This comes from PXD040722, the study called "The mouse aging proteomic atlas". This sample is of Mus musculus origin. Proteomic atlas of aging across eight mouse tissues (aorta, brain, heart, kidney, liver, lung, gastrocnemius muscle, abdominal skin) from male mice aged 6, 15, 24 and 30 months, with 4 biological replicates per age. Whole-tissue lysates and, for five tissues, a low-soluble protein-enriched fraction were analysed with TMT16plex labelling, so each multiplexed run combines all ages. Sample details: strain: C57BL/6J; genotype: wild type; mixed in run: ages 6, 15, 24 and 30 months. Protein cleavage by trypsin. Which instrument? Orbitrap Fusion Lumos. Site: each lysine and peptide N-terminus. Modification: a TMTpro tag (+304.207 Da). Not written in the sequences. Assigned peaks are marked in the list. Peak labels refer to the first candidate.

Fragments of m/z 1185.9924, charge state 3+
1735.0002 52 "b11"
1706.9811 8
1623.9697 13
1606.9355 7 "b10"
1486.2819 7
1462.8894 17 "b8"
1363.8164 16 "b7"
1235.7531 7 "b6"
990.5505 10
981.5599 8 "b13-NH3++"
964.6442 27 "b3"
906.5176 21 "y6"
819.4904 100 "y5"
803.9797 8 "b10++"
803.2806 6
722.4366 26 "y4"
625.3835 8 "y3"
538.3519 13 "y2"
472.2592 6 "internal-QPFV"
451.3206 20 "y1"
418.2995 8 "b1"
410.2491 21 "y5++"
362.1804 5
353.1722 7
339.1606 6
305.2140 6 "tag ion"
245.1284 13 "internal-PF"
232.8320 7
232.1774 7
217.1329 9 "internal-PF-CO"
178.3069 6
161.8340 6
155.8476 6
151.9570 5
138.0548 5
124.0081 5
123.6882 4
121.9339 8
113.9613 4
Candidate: LKNPSSQVSGQPFVQTTNQSPPSSK (confidence 99%)
Mods: only the fixed ones
Elemental formula: C137[13C]21H258N36[15N]6O49
Theoretical neutral mass: 3554.9514 Da
Precursor error: +1.1 ppm
Intensity explained: 76%
Backbone bonds with an ion: 13 of 24
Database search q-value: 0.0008
Protein: Poly(A) RNA polymerase, mitochondrial (Mtpap, Q9D0D3)
Location: 153-177
Neutral mass: 3554.955 Da
Order not fixed by the main ion series: K2-N3, P4-S6, S9-G10, P12-Q19